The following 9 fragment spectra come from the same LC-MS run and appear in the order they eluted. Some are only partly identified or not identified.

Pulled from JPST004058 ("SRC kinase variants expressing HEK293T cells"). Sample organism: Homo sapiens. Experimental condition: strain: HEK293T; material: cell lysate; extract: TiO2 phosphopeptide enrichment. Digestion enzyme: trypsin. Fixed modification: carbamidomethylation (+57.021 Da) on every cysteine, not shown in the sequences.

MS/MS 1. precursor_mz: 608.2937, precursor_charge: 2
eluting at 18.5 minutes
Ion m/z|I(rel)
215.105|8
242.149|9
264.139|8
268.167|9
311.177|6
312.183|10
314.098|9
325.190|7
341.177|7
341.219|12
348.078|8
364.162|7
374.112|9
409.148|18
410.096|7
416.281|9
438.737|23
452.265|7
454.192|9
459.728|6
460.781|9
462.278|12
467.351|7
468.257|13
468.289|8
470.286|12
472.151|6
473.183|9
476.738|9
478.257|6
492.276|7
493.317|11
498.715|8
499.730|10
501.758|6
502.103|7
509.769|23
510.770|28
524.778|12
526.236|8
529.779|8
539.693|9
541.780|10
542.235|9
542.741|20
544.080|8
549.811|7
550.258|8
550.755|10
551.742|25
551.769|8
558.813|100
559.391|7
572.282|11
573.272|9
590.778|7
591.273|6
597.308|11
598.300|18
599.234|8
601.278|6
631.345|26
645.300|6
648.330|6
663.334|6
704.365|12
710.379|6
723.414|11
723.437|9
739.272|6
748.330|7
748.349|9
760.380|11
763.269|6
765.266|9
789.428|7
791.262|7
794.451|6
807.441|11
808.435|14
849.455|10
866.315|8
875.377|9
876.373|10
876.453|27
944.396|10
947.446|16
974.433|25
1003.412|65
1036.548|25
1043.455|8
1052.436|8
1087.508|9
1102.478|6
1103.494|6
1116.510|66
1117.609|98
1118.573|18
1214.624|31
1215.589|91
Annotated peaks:
| m/z | ion |
|---|---|
| 242.149 | b2+ |
| 311.177 | b3-H3PO4+ |
| 409.148 | b3+ |
| 438.737 | y8-H3PO4++ |
| 468.257 | y4+ |
| 526.236 | b9-H2O++ |
| 542.741 | y9-H2O++ |
| 551.742 | y9++ |
| 597.308 | y5+ |
| 601.278 | b5-H2O+ |
| 710.379 | y6+ |
| 748.330 | b6+ |
| 789.428 | y7-H2O+ |
| 807.441 | y7+ |
| 876.453 | y8-H3PO4+ |
| 974.433 | y8+ |
| 1052.436 | b9-NH3+ |
| 1102.478 | y9+ |
Assignment: LQS[+79.9663]PLEPHSK, probability 0.99

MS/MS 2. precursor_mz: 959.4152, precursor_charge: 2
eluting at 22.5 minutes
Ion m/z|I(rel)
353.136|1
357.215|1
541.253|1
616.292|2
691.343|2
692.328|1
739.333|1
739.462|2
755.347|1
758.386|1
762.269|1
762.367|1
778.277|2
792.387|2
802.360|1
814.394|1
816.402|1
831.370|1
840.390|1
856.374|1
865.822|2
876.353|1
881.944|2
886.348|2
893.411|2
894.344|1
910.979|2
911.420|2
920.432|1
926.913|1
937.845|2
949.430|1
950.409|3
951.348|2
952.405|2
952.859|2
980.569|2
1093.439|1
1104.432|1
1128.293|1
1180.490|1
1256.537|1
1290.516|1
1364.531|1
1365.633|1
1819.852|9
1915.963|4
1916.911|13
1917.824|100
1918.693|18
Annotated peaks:
| m/z | ion |
|---|---|
| 541.253 | y10-H3PO4++ |
| 616.292 | y5+ |
| 739.333 | b7+ |
| 814.394 | y7+ |
| 840.390 | b8+ |
| 886.348 | b16++ |
| 950.409 | precursor-H2O++ |
| 1104.432 | b10+ |
| 1917.824 | precursor+ |
Assignment: KGS[+79.9663]LSSVTPS[+79.9663]PTPENEK, probability 0.30 or KGSLS[+79.9663]SVTPS[+79.9663]PTPENEK, probability 0.30 or KGSLSS[+79.9663]VTPS[+79.9663]PTPENEK, probability 0.20 or something unlisted, probability 0.20

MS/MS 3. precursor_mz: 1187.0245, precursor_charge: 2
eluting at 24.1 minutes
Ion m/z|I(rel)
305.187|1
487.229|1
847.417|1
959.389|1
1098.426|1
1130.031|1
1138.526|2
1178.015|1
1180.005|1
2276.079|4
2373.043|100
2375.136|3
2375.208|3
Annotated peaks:
| m/z | ion |
|---|---|
| 305.187 | y3+ |
| 487.229 | b4+ |
| 847.417 | y9+ |
| 1098.426 | y11-NH3+ |
| 1178.015 | precursor-H2O++ |
| 2373.043 | precursor+ |
Assignment: RQDSDLVQCGVTS[+79.9663]PSSAEATGK, probability 0.50 or RQDSDLVQCGVT[+79.9663]SPSSAEATGK, probability 0.10 or something unlisted, probability 0.40

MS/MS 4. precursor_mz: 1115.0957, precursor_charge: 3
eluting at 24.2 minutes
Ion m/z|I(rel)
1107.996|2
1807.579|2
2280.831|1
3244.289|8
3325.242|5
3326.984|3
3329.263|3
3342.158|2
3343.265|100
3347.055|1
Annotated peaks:
| m/z | ion |
|---|---|
| 3343.265 | precursor+ |
Assignment: GGTMTDLDEQEDESMETTGKDEDENS[+79.9663]TGNK, probability 0.15 or GGTMTDLDEQEDESMETTGKDEDENST[+79.9663]GNK, probability 0.10 or GGTMTDLDEQEDES[+79.9663]METTGKDEDENSTGNK, probability 0.10 or GGTMTDLDEQEDESMET[+79.9663]TGKDEDENSTGNK, probability 0.05 or something unlisted, probability 0.60

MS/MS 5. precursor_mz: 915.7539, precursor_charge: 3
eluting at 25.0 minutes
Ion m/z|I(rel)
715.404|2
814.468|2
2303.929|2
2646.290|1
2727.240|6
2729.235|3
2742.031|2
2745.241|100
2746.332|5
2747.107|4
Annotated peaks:
| m/z | ion |
|---|---|
| 715.404 | y7+ |
| 814.468 | y8+ |
| 2303.929 | b21+ |
| 2745.241 | precursor+ |
Assignment: EKEEETKTSNGDLS[+79.9663]DSTVSADPVVK, probability 0.15 or EKEEETKTSNGDLSDS[+79.9663]TVSADPVVK, probability 0.15 or EKEEETKTS[+79.9663]NGDLSDSTVSADPVVK, probability 0.10 or EKEEETKTSNGDLSDST[+79.9663]VSADPVVK, probability 0.05 or something unlisted, probability 0.55

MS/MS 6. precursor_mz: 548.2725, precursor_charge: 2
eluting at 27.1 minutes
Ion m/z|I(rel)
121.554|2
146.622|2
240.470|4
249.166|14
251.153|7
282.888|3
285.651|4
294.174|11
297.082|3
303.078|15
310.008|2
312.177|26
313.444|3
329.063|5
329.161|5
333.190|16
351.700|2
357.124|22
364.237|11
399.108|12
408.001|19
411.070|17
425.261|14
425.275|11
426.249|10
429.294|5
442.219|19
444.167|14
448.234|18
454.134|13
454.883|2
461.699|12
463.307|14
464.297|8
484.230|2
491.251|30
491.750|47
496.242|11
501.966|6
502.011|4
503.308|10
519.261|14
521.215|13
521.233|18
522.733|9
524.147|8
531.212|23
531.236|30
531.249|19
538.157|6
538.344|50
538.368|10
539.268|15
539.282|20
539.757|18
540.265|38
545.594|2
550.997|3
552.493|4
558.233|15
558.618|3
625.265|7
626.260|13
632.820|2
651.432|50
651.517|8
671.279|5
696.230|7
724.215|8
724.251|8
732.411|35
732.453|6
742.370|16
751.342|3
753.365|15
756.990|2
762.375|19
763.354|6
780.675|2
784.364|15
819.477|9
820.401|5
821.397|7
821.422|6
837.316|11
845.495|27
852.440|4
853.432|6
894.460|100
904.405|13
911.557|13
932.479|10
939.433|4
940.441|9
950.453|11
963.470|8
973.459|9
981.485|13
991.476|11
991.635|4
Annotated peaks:
| m/z | ion |
|---|---|
| 312.177 | y2+ |
| 425.261 | y3+ |
| 491.251 | y7++ |
| 538.344 | y4+ |
| 539.268 | precursor-H2O++ |
| 539.757 | precursor-NH3++ |
| 651.432 | y5+ |
| 671.279 | b5+ |
| 784.364 | b6+ |
| 894.460 | y6+ |
| 904.405 | b7-NH3+ |
| 963.470 | y7-H2O+ |
| 981.485 | y7+ |
Assignment: NSY[+79.9663]LILHR, probability 0.99

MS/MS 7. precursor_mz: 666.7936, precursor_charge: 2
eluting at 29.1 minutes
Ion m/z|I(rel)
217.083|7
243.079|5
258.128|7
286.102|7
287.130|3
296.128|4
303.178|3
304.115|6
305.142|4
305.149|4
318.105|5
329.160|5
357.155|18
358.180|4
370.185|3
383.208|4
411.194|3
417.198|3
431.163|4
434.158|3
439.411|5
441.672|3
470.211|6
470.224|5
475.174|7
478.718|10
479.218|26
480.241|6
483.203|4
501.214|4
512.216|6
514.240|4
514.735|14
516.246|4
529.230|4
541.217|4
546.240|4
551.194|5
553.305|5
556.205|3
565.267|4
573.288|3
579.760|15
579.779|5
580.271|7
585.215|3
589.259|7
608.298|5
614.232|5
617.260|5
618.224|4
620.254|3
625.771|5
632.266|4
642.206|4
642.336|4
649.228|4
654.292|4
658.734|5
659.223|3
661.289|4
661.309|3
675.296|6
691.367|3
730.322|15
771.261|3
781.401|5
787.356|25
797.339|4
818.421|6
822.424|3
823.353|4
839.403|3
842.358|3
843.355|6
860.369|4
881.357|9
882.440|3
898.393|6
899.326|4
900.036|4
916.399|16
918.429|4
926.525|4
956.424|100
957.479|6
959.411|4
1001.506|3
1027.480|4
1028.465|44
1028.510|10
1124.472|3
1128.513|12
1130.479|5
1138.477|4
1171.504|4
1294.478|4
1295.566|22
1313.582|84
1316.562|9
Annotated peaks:
| m/z | ion |
|---|---|
| 286.102 | b3-H2O+ |
| 303.178 | y2+ |
| 304.115 | b3+ |
| 417.198 | b4+ |
| 546.240 | b5+ |
| 579.760 | y8++ |
| 787.356 | y5+ |
| 899.326 | b7-H2O+ |
| 916.399 | y6+ |
Assignment: SSELEQY[+79.9663]LQR, probability 0.90

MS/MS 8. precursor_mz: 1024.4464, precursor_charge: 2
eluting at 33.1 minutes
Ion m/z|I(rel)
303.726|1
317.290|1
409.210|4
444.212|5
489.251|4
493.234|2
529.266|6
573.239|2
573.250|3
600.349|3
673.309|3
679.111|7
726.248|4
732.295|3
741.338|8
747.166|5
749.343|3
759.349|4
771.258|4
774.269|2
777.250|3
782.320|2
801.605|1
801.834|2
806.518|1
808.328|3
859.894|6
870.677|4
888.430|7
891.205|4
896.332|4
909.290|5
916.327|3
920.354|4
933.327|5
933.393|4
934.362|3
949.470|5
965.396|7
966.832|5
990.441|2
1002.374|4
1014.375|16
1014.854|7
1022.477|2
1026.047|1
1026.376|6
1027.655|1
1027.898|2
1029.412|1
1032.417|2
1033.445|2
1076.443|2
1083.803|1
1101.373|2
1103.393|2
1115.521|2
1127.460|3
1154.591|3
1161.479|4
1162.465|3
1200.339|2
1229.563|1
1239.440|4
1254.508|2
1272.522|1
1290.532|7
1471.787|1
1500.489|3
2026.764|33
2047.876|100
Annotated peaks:
| m/z | ion |
|---|---|
| 444.212 | b4+ |
| 489.251 | y3+ |
| 573.250 | b5+ |
| 732.295 | y4+ |
| 741.338 | b7-H2O+ |
| 759.349 | b7+ |
| 916.327 | y7-NH3+ |
| 1032.417 | y8+ |
| 1115.521 | b10+ |
| 1161.479 | y9+ |
| 1229.563 | b12+ |
| 1272.522 | y10-NH3+ |
| 2047.876 | precursor+ |
Assignment: SQDLESVQEVGGSY[+79.9663]WQR, probability 0.85 or something unlisted, probability 0.15

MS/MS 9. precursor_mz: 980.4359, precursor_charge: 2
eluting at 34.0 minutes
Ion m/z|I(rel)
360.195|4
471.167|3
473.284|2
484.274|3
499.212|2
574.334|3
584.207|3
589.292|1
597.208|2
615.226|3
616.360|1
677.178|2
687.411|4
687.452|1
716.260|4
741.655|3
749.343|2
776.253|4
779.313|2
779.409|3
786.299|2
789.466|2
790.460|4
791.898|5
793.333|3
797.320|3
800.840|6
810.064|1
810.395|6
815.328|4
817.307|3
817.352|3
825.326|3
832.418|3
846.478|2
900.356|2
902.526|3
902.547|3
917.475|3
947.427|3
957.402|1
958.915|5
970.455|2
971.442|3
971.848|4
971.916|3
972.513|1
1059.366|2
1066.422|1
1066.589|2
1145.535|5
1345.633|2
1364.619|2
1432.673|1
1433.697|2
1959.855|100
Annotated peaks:
| m/z | ion |
|---|---|
| 360.195 | y3+ |
| 471.167 | b4+ |
| 473.284 | y4+ |
| 574.334 | y5+ |
| 597.208 | b6-H2O+ |
| 615.226 | b6+ |
| 687.411 | y6+ |
| 797.320 | b8-H2O+ |
| 815.328 | b8+ |
| 971.442 | precursor-H2O++ |
| 971.916 | precursor-NH3++ |
| 1145.535 | y10+ |
| 1345.633 | y12+ |
| 1432.673 | y13+ |
| 1959.855 | precursor+ |
Assignment: VY[+79.9663]GAGSSLY[+79.9663]GGTITINAR, probability 0.85 or VY[+79.9663]GAGSSLYGGT[+79.9663]ITINAR, probability 0.05